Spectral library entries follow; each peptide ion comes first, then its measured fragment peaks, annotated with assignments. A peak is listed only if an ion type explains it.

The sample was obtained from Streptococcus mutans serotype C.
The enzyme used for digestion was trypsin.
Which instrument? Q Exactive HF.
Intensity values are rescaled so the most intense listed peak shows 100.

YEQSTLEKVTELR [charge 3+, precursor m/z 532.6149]
136.076 100 imm(Y)
175.119 8 y1
265.118 28 a2
288.202 19 y2
293.117 6 b2
518.292 17 y4
617.361 21 y5
707.877 5 y12-18(2+)
745.456 19 y6
874.493 18 y7
1175.677 6 y10
Assignment confidence: 99%